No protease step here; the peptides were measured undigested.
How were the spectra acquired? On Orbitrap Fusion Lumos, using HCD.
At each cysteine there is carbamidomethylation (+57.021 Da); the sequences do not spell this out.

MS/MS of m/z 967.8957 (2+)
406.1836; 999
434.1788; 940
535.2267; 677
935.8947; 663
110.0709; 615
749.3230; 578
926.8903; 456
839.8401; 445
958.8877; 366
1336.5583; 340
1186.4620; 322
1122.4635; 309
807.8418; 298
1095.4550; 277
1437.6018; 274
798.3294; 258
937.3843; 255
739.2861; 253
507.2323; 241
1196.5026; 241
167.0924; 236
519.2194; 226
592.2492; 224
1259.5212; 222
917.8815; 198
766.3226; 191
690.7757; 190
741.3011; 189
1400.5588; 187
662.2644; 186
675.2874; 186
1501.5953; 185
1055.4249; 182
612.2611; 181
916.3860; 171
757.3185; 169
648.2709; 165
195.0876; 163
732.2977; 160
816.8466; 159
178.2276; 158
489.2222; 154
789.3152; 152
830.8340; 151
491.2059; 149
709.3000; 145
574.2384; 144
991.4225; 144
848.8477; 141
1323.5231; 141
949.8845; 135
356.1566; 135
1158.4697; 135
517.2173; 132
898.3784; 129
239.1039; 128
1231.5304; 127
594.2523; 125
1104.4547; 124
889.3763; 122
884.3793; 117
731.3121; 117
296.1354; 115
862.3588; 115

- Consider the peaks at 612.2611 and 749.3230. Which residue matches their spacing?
  The separation is 137.0619, consistent with histidine (H) at residue mass 137.0589.

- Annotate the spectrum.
  110.0709 [H immonium] | 167.0924 [internal-GH-CO] | 195.0876 [internal-GH] | 239.1039 [y2] | 296.1354 [internal-GHT] | 406.1836 [a4] | 434.1788 [b4] | 507.2323 [a5] | 517.2173 [b5-H2O] | 535.2267 [b5] | 574.2384 [b6-H2O] | 592.2492 [b6] | 594.2523 [y7-H2O] | 612.2611 [y7] | 662.2644 [b13++] | 675.2874 [b7-CH4SO] | 690.7757 [b14++] | 731.3121 [y8-H2O] | 732.2977 [b15-H2O++] | 739.2861 [b7] | 741.3011 [b15++] | 749.3230 [y8] | 789.3152 [b17-H2O++] | 798.3294 [b17++] | 839.8401 [b18-H2O++] | 848.8477 [b18++] | 862.3588 [y9-H2O] | 935.8947 [prec-CH4SO++] | 937.3843 [y10] | 958.8877 [prec-H2O++] | 991.4225 [b11-CH4SO] | 1055.4249 [b11] | 1095.4550 [y12] | 1122.4635 [b12-CH4SO] | 1158.4697 [a12] | 1186.4620 [b12] | 1196.5026 [y13] | 1259.5212 [b13-CH4SO] | 1323.5231 [b13] | 1336.5583 [y15-CH4SO] | 1400.5588 [y15] | 1437.6018 [y16-CH4SO] | 1501.5953 [y16]

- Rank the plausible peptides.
  (-17.03)-QQGHTGM(+15.99)TGTGMHGTGGTYG (confident, 99%)